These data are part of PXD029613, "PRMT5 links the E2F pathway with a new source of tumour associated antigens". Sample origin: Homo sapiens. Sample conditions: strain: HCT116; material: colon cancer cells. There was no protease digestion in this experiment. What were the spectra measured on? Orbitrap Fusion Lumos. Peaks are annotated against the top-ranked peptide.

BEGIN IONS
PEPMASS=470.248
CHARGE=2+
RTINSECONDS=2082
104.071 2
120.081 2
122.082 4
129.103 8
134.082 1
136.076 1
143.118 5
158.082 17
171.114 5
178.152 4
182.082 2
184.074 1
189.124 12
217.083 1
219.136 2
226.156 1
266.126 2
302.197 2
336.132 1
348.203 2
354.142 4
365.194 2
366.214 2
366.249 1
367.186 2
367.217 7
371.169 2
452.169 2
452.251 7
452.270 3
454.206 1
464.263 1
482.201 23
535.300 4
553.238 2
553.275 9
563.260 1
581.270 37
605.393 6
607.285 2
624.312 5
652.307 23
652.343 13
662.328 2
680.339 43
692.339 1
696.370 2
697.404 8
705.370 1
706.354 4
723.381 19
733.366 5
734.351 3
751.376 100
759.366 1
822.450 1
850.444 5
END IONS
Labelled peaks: 171.114 (y2-18), 189.124 (y2), 217.083 (b2), 266.126 (internal HQ), 336.132 (b3-18), 354.142 (b3), 365.194 (internal HQV), 367.186 (b7-18^2), 454.206 (a4), 464.263 (internal HQVV), 482.201 (b4), 553.275 (a5), 563.260 (b5-18), 581.270 (b5), 652.343 (a6), 662.328 (b6-18), 680.339 (b6), 723.381 (a7), 733.366 (b7-18), 734.351 (b7-17), 751.376 (b7), 822.450 (a8), 850.444 (b8)
Assignment: SEHQVVAVA - 0.99
Molecular formula: C40H66N12O14 | Calculated monoisotopic mass: 938.4821 Da | Intensity explained: 68% | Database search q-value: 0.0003 | Protein match: Trans-1,2-dihydrobenzene-1,2-diol dehydrogenase (DHDH, Q9UQ10) | Position in protein: 27-35 | Protein's organism: Homo sapiens | Order taken from the database: S1-E2